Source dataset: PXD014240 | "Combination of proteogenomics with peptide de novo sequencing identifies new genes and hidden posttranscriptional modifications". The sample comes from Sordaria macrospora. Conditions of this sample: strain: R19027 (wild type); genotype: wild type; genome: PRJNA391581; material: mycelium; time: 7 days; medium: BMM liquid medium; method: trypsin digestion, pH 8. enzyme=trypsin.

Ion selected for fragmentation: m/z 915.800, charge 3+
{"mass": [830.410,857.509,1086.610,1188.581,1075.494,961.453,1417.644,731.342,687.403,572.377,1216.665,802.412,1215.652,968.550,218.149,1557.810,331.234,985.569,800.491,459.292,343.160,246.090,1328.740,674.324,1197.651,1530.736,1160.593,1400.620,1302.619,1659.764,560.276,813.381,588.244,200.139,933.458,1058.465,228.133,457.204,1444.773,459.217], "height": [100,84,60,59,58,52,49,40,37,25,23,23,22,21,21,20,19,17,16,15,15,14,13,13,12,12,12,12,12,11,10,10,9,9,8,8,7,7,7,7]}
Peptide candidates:
1) RASSSANGVMNINDLETQGIDLQIAK, probability 99%
Formula: C113H193N35O42S | Calculated monoisotopic mass: 2744.3763 Da | Bond coverage: 19 of 25 | Protein match: Uncharacterized protein (SMACR_00711, A0A8S8ZSX0) | Protein positions: 32-57 | Neutral mass: 2744.378 Da
Peak assignments: 218.15: y2+, 331.23: y3+, 459.29: y4+, 572.38: y5+, 687.40: y6+, 800.49: y7+, 857.51: y8+, 985.57: y9+, 1086.61: y10+, 1215.65: y11+, 1328.74: y12+, 1557.81: y14+, 560.28: b6+, 674.32: b7+, 731.34: b8+, 830.41: b9+, 961.45: b10+, 1075.49: b11+, 1188.58: b12+, 1302.62: b13+, 1417.64: b14+, 1530.74: b15+, 1659.76: b16+, 200.14: y2-H2O+, 968.55: y9-NH3+, 1197.65: y11-H2O+, 813.38: b9-NH3+, 1058.47: b11-NH3+, 1400.62: b14-NH3+, 802.41: a9+, 933.46: a10+, 228.13: NI internal, 246.09: MN internal, 343.16: IND internal, 457.20: NIND internal, 1216.67: y11+ isotope